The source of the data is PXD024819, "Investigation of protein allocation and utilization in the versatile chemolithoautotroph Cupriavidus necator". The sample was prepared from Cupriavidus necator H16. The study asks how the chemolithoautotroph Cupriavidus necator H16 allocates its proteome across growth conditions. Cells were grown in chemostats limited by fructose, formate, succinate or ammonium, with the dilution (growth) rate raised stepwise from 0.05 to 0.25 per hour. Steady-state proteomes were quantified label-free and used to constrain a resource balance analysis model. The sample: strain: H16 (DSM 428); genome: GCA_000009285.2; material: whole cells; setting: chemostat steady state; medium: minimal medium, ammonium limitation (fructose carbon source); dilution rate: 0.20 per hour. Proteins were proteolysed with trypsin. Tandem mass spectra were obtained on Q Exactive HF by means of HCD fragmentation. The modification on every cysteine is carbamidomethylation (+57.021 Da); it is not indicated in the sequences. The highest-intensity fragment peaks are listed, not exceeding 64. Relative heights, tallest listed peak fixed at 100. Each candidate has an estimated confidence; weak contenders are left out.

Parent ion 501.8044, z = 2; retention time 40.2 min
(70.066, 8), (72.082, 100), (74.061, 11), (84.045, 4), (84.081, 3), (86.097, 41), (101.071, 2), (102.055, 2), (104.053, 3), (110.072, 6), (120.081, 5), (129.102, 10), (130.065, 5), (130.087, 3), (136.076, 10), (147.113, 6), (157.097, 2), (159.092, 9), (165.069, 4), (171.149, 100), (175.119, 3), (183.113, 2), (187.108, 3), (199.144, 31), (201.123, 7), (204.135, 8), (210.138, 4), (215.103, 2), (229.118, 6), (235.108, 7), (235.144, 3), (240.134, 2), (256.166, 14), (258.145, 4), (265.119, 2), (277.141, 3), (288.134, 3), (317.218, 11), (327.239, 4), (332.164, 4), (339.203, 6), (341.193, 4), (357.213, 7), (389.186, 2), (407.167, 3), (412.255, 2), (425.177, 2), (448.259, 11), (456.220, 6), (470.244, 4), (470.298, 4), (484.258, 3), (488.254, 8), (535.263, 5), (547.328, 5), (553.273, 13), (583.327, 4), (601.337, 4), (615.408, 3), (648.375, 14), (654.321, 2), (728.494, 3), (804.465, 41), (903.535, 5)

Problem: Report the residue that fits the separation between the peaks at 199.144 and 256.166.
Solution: The interval measures 57.022 and matches glycine (G), residue mass 57.021.

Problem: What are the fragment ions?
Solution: 72.082 imm V | 74.061 imm T | 84.081 imm K-17 | 86.097 imm L/I | 104.053 imm M | 129.102 y1-18 | 130.087 y1-17 | 147.113 y1 | 157.097 VG internal | 171.149 a2 | 183.113 VT-18 internal | 187.108 y2-17 | 199.144 b2 | 201.123 VT internal | 204.135 y2 | 240.134 GVT-18 internal | 256.166 b3 | 258.145 GVT internal | 317.218 y3 | 332.164 TVM internal | 357.213 VGVT internal | 448.259 y4 | 547.328 y5 | 648.375 y6 | 804.465 y8 | 903.535 y9

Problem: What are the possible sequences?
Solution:
  VVGVTVMIGK 0.99

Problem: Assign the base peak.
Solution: Identity of m/z 72.082: imm V - the immonium ion of valine.

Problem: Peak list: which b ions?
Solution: b2 and b3.

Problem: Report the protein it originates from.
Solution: Metalloprotease PmbA (pmbA, Q0K887), residues 66 to 75.